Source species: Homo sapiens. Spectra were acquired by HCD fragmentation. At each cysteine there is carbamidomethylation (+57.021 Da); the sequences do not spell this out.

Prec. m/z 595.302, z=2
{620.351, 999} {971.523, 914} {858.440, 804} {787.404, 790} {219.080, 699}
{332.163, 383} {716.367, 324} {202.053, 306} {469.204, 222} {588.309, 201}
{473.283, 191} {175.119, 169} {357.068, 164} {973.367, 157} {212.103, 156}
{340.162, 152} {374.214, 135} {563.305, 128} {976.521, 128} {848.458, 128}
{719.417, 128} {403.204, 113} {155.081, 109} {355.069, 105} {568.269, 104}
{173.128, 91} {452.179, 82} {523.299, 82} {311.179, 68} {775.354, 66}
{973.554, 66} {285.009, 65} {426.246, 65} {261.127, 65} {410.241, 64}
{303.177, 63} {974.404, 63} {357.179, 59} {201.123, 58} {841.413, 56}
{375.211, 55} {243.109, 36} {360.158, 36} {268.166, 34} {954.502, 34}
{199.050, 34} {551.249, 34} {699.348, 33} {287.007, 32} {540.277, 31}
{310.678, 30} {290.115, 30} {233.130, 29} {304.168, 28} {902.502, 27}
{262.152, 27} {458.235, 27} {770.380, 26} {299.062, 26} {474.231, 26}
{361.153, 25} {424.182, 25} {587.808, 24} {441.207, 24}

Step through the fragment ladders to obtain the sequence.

The precursor ion at m/z 595.302 carries charge 2+, so its neutral mass is 1188.589 Da.

Stepping through the y ions from the C-terminus, beginning from water plus a proton (19.018):
y1 175.119: +156.101 = R
y2 303.177: +128.058 = Q
y3 374.214: +71.037 = A
y4 473.283: +99.069 = V
y5 588.309: +115.026 = D
y6 716.367: +128.058 = Q
y7 787.404: +71.037 = A
y8 858.440: +71.036 = A
y9 971.523: +113.083 = L/I
Mass difference, last y ion to MH+: 218.07 = perhaps A + M(+15.99), or M + S (order unknown)

b ladder, starting at 1.007 for a proton, read from the N-terminus:
b2 219.080: +218.073 = perhaps A + M(+15.99), or M + S (order unknown)
b3 332.163: +113.083 = L/I
b4 403.204: +71.041 = A

Sequence with mass gaps: <218.073>LAAQDVAQR. Read L as L or I.

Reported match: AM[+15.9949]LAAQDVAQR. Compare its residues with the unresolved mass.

218.073 = AM[+15.9949] (calculated 218.073)
Total: 1188.592 Da calculated, 1188.589 Da from the precursor.

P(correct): 0.99
Assignments:
175.119 → y1
303.177 → y2
374.214 → y3
473.283 → y4
588.309 → y5
716.367 → y6
787.404 → y7
858.440 → y8
971.523 → y9
219.080 → b2
332.163 → b3
403.204 → b4
770.380 → y7-NH3
841.413 → y8-NH3
954.502 → y9-NH3
155.081 → b2-CH4SO
268.166 → b3-CH4SO
410.241 → b5-CH4SO
304.168 → a3
563.305 → p-CH4SO(2+)
233.130 → internal M[+15.9949]L-CO
261.127 → internal M[+15.9949]L
Another precursor seems to contribute: PNQEVPPGPPR (2+), giving b2 212.103, b3 340.162, y4 426.246, b4 469.204, y5 523.299, b5 568.269, y6 620.351, y7 719.417, y8 848.458, y9 976.521